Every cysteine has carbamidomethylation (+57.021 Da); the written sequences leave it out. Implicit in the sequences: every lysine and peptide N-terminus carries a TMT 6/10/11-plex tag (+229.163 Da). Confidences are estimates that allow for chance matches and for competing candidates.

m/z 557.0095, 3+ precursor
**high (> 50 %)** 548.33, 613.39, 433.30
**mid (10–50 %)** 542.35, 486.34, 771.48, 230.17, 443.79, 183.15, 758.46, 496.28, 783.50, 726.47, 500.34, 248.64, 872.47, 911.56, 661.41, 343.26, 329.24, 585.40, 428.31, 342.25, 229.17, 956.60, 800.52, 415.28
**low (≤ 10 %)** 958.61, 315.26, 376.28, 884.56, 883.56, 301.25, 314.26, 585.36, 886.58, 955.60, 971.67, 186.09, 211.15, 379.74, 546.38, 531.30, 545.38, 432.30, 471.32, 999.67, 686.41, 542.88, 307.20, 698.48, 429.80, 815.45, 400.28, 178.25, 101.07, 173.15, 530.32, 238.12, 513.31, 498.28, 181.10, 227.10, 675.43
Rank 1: VVNALGQPIDGK, 99%
Modified residues: only the fixed ones
Elemental formula: C69[13C]8H131N17[15N]2O21
Matched intensity: 58%
Backbone bonds with an ion: 11 of 11
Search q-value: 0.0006
Protein: ATP synthase subunit alpha (atpA, B8FZ36)
Residues: 107-118
Species: Desulfitobacterium hafniense
Precursor neutral mass: 1668.007 Da
Fragment ions:
y1 +K 376.28
y2 +G 433.30
y3 +D 548.33
y4 +I 661.41
y5 +P 758.46
y5^2 379.74
b1 +V 329.24
b2 +V 428.31
b3 +N 542.35
b4 +A 613.39
b5 +L 726.47
b6 +G 783.50
b7 +Q 911.56
y3-H2O 530.32
y3-NH3 531.30
a1 301.25
a4 585.40
a5 698.48
a7 883.56
PI-CO internal 183.15
NA internal 186.09
PI internal 211.15
Q immonium 101.07
intact tag 230.17
a7 13C 884.56

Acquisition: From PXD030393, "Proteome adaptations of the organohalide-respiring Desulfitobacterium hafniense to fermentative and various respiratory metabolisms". The sample comes from Desulfitobacterium hafniense DCB-2. Digestion: trypsin. Acquired on Orbitrap Fusion Lumos with HCD.